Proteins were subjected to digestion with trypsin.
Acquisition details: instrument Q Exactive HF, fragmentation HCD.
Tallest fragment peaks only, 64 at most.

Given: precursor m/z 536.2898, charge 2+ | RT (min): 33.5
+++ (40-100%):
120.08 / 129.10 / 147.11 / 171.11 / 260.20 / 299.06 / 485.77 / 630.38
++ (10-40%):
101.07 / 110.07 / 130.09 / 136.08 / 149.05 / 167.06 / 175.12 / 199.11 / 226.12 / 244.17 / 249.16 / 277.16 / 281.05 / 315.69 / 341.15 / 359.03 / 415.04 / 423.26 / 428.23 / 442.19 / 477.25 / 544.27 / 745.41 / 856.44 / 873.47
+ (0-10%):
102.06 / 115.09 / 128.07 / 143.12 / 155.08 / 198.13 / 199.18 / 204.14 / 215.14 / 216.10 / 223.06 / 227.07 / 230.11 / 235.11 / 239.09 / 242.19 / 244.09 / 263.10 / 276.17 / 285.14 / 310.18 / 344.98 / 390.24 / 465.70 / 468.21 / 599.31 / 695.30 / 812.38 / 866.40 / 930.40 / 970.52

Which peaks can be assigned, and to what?
Imm-Q (101.07), y1-H2O (129.10), y1-NH3 (130.09), y1 (147.11), a2 (171.11), PQ-CO internal (198.13), b2 (199.11), QD-CO internal (216.10), PQ internal (226.12), y2-H2O (242.19), QD internal (244.09), y2 (260.20), y6++ (315.69), PQD internal (341.15), y8-H2O++ (428.23), b4 (442.19), y9-NH3++ (477.25), y9++ (485.77), y6 (630.38), b7-H2O (695.30), y7 (745.41), b8 (812.38), y8-NH3 (856.44), y8 (873.47), y9 (970.52)

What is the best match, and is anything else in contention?
1) TPQDPSSVLK (99%)